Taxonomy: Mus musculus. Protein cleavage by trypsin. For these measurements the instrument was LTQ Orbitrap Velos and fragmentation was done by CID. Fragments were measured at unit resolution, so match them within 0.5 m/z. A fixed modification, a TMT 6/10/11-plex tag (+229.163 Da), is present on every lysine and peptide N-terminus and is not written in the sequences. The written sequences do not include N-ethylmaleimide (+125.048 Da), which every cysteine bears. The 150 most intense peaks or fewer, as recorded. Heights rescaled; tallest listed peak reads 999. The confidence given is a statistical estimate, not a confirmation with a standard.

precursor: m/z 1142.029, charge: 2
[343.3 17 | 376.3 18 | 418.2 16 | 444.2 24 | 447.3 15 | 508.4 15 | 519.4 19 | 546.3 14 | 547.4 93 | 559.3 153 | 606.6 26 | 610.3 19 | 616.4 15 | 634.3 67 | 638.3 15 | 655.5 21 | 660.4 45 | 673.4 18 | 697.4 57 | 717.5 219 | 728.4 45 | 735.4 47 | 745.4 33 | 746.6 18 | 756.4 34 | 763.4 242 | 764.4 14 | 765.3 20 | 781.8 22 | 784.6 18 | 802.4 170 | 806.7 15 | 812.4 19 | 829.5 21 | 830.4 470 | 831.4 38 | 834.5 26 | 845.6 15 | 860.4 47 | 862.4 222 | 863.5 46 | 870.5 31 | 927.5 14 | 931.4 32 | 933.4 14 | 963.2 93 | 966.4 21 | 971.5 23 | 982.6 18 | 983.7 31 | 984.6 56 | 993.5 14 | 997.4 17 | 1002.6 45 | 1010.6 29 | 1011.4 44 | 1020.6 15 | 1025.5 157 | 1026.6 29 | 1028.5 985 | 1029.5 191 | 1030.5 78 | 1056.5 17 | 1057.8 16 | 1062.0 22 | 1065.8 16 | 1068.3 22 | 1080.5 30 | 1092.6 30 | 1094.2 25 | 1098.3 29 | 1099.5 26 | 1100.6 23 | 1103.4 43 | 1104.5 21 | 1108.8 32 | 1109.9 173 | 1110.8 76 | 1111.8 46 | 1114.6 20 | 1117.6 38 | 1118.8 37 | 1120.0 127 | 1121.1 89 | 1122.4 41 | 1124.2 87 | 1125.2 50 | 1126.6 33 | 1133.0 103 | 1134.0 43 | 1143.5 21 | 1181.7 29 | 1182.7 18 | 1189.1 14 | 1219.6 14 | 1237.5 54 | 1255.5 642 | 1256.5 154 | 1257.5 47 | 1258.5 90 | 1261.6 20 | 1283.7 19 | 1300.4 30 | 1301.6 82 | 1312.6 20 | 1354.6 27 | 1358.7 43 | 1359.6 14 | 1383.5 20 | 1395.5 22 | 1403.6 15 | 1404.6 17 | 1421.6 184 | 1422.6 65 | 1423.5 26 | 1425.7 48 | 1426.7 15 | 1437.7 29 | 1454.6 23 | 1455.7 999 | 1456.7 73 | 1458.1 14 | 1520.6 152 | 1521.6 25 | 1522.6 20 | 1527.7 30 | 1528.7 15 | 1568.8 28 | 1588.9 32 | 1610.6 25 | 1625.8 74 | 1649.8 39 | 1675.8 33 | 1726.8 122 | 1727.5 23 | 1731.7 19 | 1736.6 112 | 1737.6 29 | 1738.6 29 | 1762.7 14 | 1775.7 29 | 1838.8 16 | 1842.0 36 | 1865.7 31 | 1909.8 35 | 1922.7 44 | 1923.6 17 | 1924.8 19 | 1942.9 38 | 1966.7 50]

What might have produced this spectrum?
{"STESEVYDDGTNTFFWR": "confident"}

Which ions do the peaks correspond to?
547.4 b3; 634.3 b4; 735.4 a5; 745.4 b5-H2O; 756.4 y5; 763.4 b5; 764.4 b5 M+1; 834.5 a6; 862.4 b6; 863.5 b6 M+1; 870.5 y6; 971.5 y7; 1010.6 y8-H2O; 1011.4 y8-NH3; 1025.5 b7; 1026.6 b7 M+1; 1028.5 y8; 1029.5 y8 M+1; 1122.4 b8-H2O; 1126.6 y9-NH3; 1133.0 p-H2O^2+; 1237.5 b9-H2O; 1255.5 b9; 1256.5 b9 M+1; 1258.5 y10; 1312.6 b10; 1395.5 b11-H2O; 1421.6 y11; 1422.6 y11 M+1; 1520.6 y12; 1521.6 y12 M+1; 1527.7 b12; 1528.7 b12 M+1; 1610.6 b13-H2O; 1649.8 y13; 1736.6 y14; 1737.6 y14 M+1; 1775.7 b14; 1865.7 y15

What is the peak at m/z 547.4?
What appears at m/z 547.4 is b3, namely the first 3 residues (STE), charge 1+.

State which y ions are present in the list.
y5, y6, y7, y8, y10, y11, y12, y13, y14 and y15.